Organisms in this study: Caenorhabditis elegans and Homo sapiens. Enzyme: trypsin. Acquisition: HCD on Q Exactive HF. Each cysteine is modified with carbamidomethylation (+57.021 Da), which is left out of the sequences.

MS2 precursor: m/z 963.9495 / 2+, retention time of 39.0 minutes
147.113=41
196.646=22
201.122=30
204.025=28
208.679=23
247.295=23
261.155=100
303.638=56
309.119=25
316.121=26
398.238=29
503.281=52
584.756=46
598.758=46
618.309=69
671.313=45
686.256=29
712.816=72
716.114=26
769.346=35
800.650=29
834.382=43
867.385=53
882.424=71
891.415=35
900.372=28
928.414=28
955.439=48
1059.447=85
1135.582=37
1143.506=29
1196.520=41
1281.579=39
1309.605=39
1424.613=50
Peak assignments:
| m/z | ion |
|---|---|
| 147.11 | y1 |
| 261.16 | y2 |
| 503.28 | y4 |
| 598.76 | b10^2+ |
| 618.31 | y5 |
| 671.31 | b6 |
| 712.82 | b12^2+ |
| 769.35 | b13^2+ |
| 928.41 | b8 |
| 955.44 | prec-NH3^2+ |
| 1059.45 | b9 |
| 1196.52 | b10 |
| 1309.61 | b11 |
| 1424.61 | b12 |
Candidates, best first:
* VANDRDQEMHIDLENK (firm, 99%)
Mods: none; Error: -3.0 ppm; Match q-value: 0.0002; Organism: Homo sapiens; Residues whose order the peaks leave open: V1-D6, Q7-E8